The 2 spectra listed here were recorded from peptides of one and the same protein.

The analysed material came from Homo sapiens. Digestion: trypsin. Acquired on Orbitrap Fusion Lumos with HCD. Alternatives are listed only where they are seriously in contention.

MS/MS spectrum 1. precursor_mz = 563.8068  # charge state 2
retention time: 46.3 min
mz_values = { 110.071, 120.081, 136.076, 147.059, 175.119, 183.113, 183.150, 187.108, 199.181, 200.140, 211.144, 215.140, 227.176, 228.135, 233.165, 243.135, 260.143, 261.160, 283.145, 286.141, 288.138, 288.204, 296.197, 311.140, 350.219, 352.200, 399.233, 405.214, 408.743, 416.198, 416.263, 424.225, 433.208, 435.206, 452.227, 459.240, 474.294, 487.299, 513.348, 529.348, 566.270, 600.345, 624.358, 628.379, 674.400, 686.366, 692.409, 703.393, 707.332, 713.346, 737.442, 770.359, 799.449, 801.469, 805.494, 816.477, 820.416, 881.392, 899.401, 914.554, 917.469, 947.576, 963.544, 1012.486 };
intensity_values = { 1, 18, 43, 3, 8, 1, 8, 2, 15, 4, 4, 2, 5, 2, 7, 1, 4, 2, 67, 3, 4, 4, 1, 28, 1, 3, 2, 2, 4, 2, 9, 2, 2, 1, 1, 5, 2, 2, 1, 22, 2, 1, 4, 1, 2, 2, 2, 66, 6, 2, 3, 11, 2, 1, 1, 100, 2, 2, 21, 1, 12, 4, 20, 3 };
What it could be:
1. YFLC(+71.04)LQLR (0.90)
Fragment assignments: 175.119 is y(1); 288.204 is y(2); 416.263 is y(3); 529.348 is y(4); 703.393 is y(5); 352.200 is y(5)^2; 816.477 is y(6); 408.743 is y(6)^2; 963.544 is y(7); 311.140 is b(2); 424.225 is b(3); 399.233 is y(3)-17; 686.366 is y(5)-17; 799.449 is y(6)-17; 283.145 is a(2); 233.165 is internal FL-28; 260.143 is internal LC(+71.04)-28; 261.160 is internal FL; 288.138 is internal LC(+71.04); 416.198 is internal C(+71.04)LQ; 435.206 is internal FLC(+71.04); 120.081 is imm(F); 136.076 is imm(Y)

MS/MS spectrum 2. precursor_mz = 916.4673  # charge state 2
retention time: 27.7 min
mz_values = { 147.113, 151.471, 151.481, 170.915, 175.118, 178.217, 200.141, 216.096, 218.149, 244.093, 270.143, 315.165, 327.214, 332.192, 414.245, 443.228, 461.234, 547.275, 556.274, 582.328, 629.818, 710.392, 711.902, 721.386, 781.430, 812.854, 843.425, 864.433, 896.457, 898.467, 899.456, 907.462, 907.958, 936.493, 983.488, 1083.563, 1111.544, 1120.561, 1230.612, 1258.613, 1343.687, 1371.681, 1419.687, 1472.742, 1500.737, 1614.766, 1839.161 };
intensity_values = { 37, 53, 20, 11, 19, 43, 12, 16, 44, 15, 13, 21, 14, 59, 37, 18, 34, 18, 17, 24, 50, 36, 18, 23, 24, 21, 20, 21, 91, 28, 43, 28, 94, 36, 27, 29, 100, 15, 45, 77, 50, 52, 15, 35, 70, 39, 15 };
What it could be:
1. RGLSPAQADSQFLENAK (0.99)
Fragment assignments: 147.113 is y(1); 218.149 is y(2); 332.192 is y(3); 461.234 is y(4); 721.386 is y(6); 327.214 is b(3); 414.245 is b(4); 710.392 is b(7); 781.430 is b(8); 896.457 is b(9); 983.488 is b(10); 1111.544 is b(11); 556.274 is b(11)^2; 1258.613 is b(12); 1500.737 is b(14); 200.141 is y(2)-18; 315.165 is y(3)-17; 443.228 is y(4)-18; 547.275 is b(11)-18^2; 1230.612 is a(12); 1472.742 is a(14); 907.462 is parent-18^2; 907.958 is parent-17^2; 216.096 is internal SQ; 244.093 is internal EN

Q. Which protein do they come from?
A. Band 4.1-like protein 2 (EPB41L2, O43491).

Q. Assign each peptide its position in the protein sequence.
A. YFLCLQLR (311-318), RGLSPAQADSQFLENAK (383-399).

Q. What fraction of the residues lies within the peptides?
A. 2% of the sequence (25 out of 1005 residues).